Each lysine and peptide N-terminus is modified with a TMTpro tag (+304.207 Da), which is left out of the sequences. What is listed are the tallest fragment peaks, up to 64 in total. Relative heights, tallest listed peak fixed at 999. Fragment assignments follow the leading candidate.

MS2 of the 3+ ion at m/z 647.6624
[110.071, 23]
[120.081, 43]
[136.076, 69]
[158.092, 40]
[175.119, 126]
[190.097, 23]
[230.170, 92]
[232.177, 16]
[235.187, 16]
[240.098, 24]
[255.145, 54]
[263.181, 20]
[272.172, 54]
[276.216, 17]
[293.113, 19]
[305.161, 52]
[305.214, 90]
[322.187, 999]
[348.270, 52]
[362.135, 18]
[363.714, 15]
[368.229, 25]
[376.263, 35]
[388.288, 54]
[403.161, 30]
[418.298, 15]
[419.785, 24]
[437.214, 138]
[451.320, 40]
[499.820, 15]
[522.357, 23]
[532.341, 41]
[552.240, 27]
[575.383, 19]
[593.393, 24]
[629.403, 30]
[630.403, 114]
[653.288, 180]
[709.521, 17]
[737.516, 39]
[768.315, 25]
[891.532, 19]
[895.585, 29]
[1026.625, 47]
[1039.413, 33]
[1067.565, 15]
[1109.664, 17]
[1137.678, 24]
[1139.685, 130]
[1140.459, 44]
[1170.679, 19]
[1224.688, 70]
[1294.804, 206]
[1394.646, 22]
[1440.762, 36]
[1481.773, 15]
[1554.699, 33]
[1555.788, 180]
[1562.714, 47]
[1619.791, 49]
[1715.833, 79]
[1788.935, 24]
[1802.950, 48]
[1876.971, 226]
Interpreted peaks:
| m/z | ion |
|---|---|
| 175.119 | y1 |
| 322.187 | y2 |
| 437.214 | y3 |
| 552.240 | y4 |
| 653.288 | y5 |
| 768.315 | y6 |
| 737.516 | b1 |
| 419.785 | b2++ |
| 895.585 | b3 |
| 1026.625 | b4 |
| 1619.791 | b9 |
| 158.092 | y1-NH3 |
| 305.161 | y2-NH3 |
| 1039.413 | y9-CH4SO |
| 1140.459 | y10-CH4SO |
| 1109.664 | b5-CH4SO |
| 1224.688 | b6-CH4SO |
| 1440.762 | b8-CH4SO |
| 1555.788 | b9-CH4SO |
| 709.521 | a1 |
| 120.081 | immonium F |
| 305.214 | intact tag |
Interpretation: KTGMM[Oxidation]DTDDFR
Match confidence: very likely
Molecular formula: C69[13C]14H135N17[15N]4O27S2; Theoretical neutral mass: 1939.9629 Da; Precursor error: +1.3 ppm; Intensity explained: 55%; Bond coverage: 10 of 10; Protein match: F-actin cross-linking protein (Actn1, A1BN54); Taxon: Mus musculus; Residues the ladder does not order: none

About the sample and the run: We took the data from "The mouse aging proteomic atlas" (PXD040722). The sample comes from Mus musculus. The peptides result from digestion with trypsin. Acquired on Orbitrap Fusion Lumos.